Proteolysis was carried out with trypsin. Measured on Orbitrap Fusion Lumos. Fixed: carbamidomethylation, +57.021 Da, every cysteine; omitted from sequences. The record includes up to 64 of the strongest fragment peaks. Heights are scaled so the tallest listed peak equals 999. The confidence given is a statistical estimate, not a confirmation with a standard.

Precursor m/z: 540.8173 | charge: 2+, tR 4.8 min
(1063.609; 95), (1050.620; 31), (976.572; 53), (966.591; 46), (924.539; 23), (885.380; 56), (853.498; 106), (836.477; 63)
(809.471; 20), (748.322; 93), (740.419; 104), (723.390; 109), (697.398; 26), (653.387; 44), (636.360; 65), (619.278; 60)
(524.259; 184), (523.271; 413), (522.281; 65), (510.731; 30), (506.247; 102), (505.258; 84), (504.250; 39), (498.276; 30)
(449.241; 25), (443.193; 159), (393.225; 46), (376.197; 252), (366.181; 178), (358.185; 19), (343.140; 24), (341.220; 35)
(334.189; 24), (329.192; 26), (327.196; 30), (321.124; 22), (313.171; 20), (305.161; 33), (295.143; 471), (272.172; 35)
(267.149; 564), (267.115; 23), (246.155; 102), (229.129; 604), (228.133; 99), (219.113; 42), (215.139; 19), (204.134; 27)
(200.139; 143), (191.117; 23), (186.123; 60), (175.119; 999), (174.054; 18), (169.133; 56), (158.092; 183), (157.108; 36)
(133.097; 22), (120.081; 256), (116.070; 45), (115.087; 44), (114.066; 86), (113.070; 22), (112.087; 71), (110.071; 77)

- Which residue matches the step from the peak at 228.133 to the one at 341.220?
  That is a gap of 113.087, so it matches leucine or isoleucine (L/I) (residue mass 113.084).

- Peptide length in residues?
  A total of 9 residues.

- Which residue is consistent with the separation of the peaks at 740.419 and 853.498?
  The difference is 113.079, which corresponds to leucine or isoleucine (L/I), residue mass 113.084.

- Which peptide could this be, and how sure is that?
  NLLSPQRPR
Estimated confidence: 0.99

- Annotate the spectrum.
  112.087  imm. R-NH3
157.108  y1-H2O
158.092  y1-NH3
175.119  y1
200.139  a2
228.133  b2
272.172  y2
327.196  y5(2+)
341.220  b3
636.360  y5-NH3
653.387  y5
723.390  y6-NH3
740.419  y6
809.471  b7
836.477  y7-NH3
853.498  y7
966.591  y8

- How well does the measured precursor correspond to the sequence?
  Theoretical m/z = 540.8173, thus error = +0.1 ppm.

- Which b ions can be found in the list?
  b2, b3 and b7.

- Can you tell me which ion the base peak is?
  m/z 175.119 is y1: the last residue (R), charge 1+.